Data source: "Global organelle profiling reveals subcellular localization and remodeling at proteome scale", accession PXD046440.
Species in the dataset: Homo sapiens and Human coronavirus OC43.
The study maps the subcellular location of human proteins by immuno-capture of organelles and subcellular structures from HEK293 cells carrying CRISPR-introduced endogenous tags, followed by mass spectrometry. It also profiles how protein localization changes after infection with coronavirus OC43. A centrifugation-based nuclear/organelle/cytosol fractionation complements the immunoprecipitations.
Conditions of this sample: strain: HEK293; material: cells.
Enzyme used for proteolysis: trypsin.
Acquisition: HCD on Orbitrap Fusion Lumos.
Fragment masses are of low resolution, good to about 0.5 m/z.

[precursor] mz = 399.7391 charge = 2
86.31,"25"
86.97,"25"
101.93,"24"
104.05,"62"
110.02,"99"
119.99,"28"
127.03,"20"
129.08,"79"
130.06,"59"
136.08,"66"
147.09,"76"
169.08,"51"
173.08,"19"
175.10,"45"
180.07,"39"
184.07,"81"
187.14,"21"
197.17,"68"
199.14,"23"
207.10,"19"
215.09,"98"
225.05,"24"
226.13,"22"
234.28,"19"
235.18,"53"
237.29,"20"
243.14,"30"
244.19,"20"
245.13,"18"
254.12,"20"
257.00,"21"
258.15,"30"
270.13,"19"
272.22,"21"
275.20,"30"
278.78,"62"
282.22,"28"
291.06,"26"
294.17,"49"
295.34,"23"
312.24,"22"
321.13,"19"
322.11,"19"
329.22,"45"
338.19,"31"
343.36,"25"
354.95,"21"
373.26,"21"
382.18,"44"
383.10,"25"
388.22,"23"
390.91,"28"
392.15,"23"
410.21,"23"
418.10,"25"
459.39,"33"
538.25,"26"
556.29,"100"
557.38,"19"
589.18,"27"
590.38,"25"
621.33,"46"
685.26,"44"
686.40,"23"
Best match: LEPAIQK (99%)
Molecular formula: C36H63N9O11 | Precursor error: -1.3 ppm | From protein: Syntaxin-17 (STX17, P56962) | Protein's organism: Homo sapiens | Order not fixed by the main ion series: none
Matched peaks: 147.09 y1; 275.20 y2; 388.22 y3; 459.39 y4; 556.29 y5; 278.78 y5(2+); 685.26 y6; 343.36 y6(2+); 243.14 b2; 129.08 y1-H2O; 258.15 y2-NH3; 225.05 b2-H2O; 215.09 a2; 312.24 a3; 390.91 parent-H2O(2+); 557.38 y5 iso1; 686.40 y6 iso1